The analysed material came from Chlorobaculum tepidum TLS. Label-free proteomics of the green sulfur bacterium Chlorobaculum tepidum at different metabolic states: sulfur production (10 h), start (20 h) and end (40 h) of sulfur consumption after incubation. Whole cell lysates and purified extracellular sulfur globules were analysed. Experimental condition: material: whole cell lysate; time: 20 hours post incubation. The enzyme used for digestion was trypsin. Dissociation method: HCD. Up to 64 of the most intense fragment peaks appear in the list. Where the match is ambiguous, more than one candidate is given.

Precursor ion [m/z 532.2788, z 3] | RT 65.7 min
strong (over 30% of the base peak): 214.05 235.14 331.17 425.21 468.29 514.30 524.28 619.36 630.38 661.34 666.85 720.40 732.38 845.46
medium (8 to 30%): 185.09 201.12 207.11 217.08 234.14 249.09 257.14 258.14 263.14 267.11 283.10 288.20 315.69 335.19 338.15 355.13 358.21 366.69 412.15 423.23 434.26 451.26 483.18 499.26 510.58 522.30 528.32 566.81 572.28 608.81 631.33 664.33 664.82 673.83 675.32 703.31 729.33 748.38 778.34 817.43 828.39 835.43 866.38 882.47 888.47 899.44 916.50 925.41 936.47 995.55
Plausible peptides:
* VYAEHIDHPVVTSK	high, 99%
Modifications: none
Calculated mass: 1593.8151 Da
Share of listed intensity explained: 30%
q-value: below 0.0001
Protein's organism: Chlorobaculum tepidum
Precursor neutral mass: 1593.815 Da
Assignments: y2+ = 234.14, y3+ = 335.19, y4+ = 434.26, y6+ = 630.38, y6++ = 315.69, y8+ = 882.47, y9+ = 995.55, y10++ = 566.81, y11++ = 631.33, y12++ = 666.85, y13++ = 748.38, y13+++ = 499.26, b2+ = 263.14, b7+ = 828.39, b10-H2O++ = 572.28, a2+ = 235.14, internal AEH = 338.15
Likely interfering peptide: GATDTPAYLR, charge 2, m/z 532.77; its peaks: y2+ = 288.20, y3+ = 451.26, y4+ = 522.30, y5+ = 619.36, y6+ = 720.40, y7+ = 835.43, y8+ = 936.47